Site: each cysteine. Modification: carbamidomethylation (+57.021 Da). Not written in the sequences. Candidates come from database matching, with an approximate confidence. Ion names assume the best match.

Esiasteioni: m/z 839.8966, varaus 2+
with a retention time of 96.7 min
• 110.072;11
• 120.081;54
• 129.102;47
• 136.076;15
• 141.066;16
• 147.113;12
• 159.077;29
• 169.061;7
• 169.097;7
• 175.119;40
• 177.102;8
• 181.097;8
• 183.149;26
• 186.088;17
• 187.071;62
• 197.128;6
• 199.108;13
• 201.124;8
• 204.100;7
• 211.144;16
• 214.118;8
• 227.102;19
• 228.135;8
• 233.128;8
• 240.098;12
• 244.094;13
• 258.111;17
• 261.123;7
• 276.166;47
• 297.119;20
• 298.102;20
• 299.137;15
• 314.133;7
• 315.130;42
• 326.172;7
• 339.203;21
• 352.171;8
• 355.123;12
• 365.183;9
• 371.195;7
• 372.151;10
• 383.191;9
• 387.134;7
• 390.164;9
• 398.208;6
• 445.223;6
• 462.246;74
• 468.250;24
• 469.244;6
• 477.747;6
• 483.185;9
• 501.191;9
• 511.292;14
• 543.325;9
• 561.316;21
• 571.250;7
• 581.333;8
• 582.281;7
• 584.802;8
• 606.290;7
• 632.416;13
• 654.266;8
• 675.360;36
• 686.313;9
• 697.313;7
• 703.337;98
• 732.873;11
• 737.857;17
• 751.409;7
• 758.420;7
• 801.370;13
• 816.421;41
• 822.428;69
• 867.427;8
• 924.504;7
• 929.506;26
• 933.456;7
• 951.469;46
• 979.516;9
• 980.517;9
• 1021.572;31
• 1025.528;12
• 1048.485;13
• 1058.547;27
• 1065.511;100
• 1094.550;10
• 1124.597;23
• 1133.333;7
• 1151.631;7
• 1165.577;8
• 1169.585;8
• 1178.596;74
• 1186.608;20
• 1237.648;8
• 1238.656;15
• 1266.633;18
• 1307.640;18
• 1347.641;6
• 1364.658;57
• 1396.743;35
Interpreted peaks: 175.12 (y1 +R); 276.17 (y2 +T); 462.25 (y3 +W); 561.32 (y4 +V); 675.36 (y5 +N); 822.43 (y6 +F); 951.47 (y7 +E); 1065.51 (y8 +N); 1178.60 (y9 +L); 1307.64 (y10 +E); 1364.66 (y11 +G); 187.07 (b2 +GE); 315.13 (b3 +Q); 372.15 (b4 +G); 501.19 (b5 +E); 445.22 (y3-NH3); 933.46 (y7-H2O); 1048.49 (y8-NH3); 1347.64 (y11-NH3); 737.86 (y12-H2O²⁺); 169.06 (b2-H2O); 297.12 (b3-H2O); 298.10 (b3-NH3); 355.12 (b4-NH3); 483.19 (b5-H2O); 159.08 (a2); 186.09 (int(QG)); 214.12 (int(NV)); 228.14 (int(LN)); 240.10 (int(EQ-H2O)); 244.09 (int(NE)); 258.11 (int(EQ)); 120.08 (imm(F))
Call: GEQGELNEFNVWTR [99%]
Formula: C73H107N21O25
Intensity explained: 51%
Cleavages seen: 12 of 13
Protein match: Calponin-homology (CH) domain-containing protein (GEV33_006062, A0A8J6HDC3)
Measured neutral mass: 1677.779 Da
Stretches of unproven order: G1-E2
Likely co-fragmented peptide: ISKVDPANEAVPIQEILPNSETR, 3+, precursor 840.78. Ions: 201.12 (b2); 703.34 (y6); 816.42 (y7); 929.51 (y8); 1025.53 (b10); 1058.55 (y9); 1124.60 (b11); 1186.61 (y10); 1396.74 (y12)

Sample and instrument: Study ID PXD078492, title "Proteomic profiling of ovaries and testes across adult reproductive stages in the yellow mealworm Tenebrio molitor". Sample: Tenebrio molitor. The sample: material: ovary; time: 1 days post-eclosion. The protease here was trypsin. The peptide ions were fragmented by HCD; the mass spectrometer was Q Exactive HF.